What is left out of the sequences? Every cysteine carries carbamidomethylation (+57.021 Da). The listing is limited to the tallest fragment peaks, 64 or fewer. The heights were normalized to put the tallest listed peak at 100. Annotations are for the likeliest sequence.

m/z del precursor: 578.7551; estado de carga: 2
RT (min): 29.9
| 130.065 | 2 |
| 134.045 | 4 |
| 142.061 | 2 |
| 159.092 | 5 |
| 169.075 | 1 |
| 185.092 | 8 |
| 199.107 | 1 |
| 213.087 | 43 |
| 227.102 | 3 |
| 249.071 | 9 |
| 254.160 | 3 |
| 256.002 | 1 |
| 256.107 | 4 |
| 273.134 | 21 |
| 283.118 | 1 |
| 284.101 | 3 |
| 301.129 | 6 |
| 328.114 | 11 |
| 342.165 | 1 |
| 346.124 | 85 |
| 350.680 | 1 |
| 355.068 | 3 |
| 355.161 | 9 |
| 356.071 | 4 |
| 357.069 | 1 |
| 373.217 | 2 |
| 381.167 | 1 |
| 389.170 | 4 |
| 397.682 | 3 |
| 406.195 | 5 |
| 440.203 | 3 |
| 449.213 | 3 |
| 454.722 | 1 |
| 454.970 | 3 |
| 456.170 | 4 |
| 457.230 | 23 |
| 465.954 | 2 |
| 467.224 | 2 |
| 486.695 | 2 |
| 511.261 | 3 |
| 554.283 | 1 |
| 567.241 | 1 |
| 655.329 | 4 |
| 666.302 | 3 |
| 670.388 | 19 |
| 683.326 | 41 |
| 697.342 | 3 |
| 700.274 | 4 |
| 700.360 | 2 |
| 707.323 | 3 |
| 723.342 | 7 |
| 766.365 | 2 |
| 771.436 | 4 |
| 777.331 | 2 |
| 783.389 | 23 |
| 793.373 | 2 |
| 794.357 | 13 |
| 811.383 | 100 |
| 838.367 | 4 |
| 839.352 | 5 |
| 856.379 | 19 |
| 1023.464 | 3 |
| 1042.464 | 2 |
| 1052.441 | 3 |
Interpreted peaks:
| m/z | ion |
|---|---|
| 134.045 | y1 +D |
| 249.071 | y2 +D |
| 346.124 | y3 +P |
| 700.274 | y6 +PEQ |
| 856.379 | y7 +R |
| 1042.464 | y8 +W |
| 301.129 | b2 +NW |
| 457.230 | b3 +R |
| 554.283 | b4 +P |
| 683.326 | b5 +E |
| 342.165 | b5(2+) |
| 811.383 | b6 +Q |
| 406.195 | b6(2+) |
| 454.722 | b7(2+) +P |
| 1023.464 | b8 +D |
| 328.114 | y3-H2O |
| 456.170 | y4-H2O |
| 838.367 | y7-H2O |
| 839.352 | y7-NH3 |
| 283.118 | b2-H2O |
| 284.101 | b2-NH3 |
| 440.203 | b3-NH3 |
| 666.302 | b5-NH3 |
| 793.373 | b6-H2O |
| 794.357 | b6-NH3 |
| 397.682 | b6-NH3(2+) |
| 273.134 | a2 |
| 655.329 | a5 |
| 783.389 | a6 |
| 185.092 | PD-CO internal |
| 199.107 | PE-CO internal |
| 213.087 | PD internal |
| 227.102 | PE internal |
| 254.160 | RP internal |
| 355.161 | PEQ internal |
| 511.261 | RPEQ internal |
| 567.241 | PEQPD internal |
| 159.092 | immonium W |
Possible sequences:
#1 NWRPEQPDD (prob. 99%)
PTMs: none; Monoisotopic mass: 1155.4945 Da; Precursor mass error: +1.0 ppm; Explained intensity: 85%; Cleavages seen: 8 of 8; Stretches of unproven order: none

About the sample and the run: The biological source of the sample is Homo sapiens. Spectra were acquired by HCD fragmentation.